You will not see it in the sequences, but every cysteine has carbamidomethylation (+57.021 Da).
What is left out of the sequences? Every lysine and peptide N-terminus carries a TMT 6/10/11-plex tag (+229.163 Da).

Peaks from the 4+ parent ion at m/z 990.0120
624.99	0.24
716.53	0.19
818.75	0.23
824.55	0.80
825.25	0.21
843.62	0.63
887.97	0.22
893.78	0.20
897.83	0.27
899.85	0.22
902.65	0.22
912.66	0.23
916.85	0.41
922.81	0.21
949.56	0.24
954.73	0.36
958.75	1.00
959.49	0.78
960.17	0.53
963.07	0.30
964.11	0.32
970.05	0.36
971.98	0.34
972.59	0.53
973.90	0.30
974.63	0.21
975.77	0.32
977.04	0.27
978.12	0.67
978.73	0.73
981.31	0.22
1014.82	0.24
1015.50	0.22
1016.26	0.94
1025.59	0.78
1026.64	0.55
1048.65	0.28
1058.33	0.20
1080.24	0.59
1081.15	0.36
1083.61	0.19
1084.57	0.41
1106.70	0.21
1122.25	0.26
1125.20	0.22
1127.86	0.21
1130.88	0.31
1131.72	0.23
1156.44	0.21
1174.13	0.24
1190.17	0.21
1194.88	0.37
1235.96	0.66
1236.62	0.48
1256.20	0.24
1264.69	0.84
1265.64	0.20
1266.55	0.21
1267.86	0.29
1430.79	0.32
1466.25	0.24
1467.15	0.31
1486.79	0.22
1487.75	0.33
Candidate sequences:
#1 LQQGLAANPSGYGPLTELPDWSYADGR[Deamidated]PAPPMK, 0.25
#2 LQQ[Deamidated]GLAANPSGYGPLTELPDWSYADGRPAPPMK, 0.10
#3 LQ[Deamidated]QGLAANPSGYGPLTELPDWSYADGRPAPPMK, 0.10
#4 LQQGLAAN[Deamidated]PSGYGPLTELPDWSYADGRPAPPMK, 0.10
Too few site-determining ions to place the modification firmly.
Measured neutral mass: 3956.019 Da
Labelled peaks under the best match: 1016.26 is y_16^2 | 1264.69 is y_21^2 | 824.55 is y_20^3 | 1025.59 is b_8 | 1235.96 is y_20^2 | 843.62 is y_21^3 | 916.85 is y_23^3 | 964.11 is b_17^2 | 1467.15 is y_25^2 | 1130.88 is y_18^2 | 1466.25 is b_26^2 | 899.85 is b_16^2 | 1486.79 is b_13 | 1266.55 is b_11 | 1083.61 is y_8

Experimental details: The biological source of the sample is Homo sapiens. Proteins were proteolysed with trypsin. Precursors were fragmented using CID; instrument: Orbitrap Fusion Lumos. MS2 resolution: low (0.5 m/z tolerance).